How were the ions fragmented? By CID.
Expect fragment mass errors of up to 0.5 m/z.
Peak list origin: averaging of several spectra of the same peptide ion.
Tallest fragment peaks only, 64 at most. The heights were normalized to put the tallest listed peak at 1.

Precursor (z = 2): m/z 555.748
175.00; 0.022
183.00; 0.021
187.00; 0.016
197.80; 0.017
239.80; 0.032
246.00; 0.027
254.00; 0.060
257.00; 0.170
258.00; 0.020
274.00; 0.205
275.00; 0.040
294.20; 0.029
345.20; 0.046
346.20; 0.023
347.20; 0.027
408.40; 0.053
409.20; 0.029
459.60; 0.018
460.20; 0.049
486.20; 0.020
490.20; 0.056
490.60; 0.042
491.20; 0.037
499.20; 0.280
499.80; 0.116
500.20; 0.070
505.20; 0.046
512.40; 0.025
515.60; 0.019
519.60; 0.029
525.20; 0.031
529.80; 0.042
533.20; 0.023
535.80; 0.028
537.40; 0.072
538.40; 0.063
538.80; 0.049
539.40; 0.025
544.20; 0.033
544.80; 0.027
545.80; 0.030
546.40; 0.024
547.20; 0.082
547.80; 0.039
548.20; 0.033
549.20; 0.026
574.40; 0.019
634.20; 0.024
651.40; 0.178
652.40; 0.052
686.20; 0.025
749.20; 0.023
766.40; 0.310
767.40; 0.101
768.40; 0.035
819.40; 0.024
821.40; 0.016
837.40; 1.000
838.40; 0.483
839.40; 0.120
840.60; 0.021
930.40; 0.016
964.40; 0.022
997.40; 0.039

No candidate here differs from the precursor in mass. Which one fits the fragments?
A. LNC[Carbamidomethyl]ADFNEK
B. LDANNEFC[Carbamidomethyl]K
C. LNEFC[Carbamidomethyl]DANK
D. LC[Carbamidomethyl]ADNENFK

Pick D, LC[Carbamidomethyl]ADNENFK.

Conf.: firm, 99%
Marked peaks: y2 at 294.20; y3 at 408.40; y4 at 537.40; y5 at 651.40; y6 at 766.40; y7 at 837.40; y8 at 997.40; y8++ at 499.20; b2 at 274.00; b3 at 345.20; b4 at 460.20; b8 at 964.40; y7-H2O at 819.40; b6-NH3 at 686.20; y5 isotope at 652.40; y6 isotope at 767.40; y7 isotope at 838.40